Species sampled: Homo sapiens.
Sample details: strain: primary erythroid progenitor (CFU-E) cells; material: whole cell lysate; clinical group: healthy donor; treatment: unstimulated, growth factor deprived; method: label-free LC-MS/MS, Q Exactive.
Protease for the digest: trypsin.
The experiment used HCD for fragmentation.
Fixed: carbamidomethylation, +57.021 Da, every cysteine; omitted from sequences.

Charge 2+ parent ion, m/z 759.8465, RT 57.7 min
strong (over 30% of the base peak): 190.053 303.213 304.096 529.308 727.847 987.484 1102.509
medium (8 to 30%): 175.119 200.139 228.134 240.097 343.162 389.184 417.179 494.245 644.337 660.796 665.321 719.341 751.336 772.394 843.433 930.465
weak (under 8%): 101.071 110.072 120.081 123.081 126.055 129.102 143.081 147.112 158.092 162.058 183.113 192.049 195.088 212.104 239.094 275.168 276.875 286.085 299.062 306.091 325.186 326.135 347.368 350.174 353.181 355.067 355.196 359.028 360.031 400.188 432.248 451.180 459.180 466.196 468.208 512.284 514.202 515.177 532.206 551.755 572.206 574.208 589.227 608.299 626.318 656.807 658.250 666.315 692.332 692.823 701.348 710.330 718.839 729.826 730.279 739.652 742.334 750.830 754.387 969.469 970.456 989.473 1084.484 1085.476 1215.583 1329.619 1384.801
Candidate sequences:
1) [+42.0106]-M[+15.9949]NLDGSAQDPEKR (prob. 0.99)
Mods: acetylation on the N-terminus and oxidation on M1 | Molecular formula: C60H99N19O25S | Calculated mass: 1517.6780 Da | Matched intensity: 85% | Bond coverage: 11 of 12 | From protein: Rieske domain-containing protein (RFESD, Q8TAC1) | Measured neutral mass: 1517.678 Da | Residues whose order the peaks leave open: P10-E11
Assigned peaks: 529.308 y4; 190.053 b1; 304.096 b2; 1102.509 y10; 987.484 y9; 727.847 precursor-CH4SO 2+; 303.213 y2; 175.119 y1; 417.179 b3; 228.134 int. NL; 200.139 int. NL-CO; 240.097 b2-CH4SO; 843.433 y7; 494.245 y9 2+; 665.321 y12 2+; 772.394 y6; 930.465 y8; 343.162 int. NLD; 644.337 y5; 389.184 a3; 751.336 precursor-NH3 2+; 353.181 b3-CH4SO; 551.755 y10 2+; 608.299 y11 2+; 1085.476 y10-NH3; 355.196 int. PEK; 162.058 a1; 532.206 b4; 101.071 immonium Q; 658.250 b6-H2O; 1215.583 y11; 286.085 b2-H2O; 656.807 y12-NH3 2+; 589.227 b5; 468.208 b4-CH4SO; 515.177 b4-NH3; 970.456 y9-NH3; 512.284 y4-NH3; 969.469 y9-H2O; 754.387 y6-H2O; 572.206 b5-NH3; 626.318 y5-H2O; 158.092 y1-NH3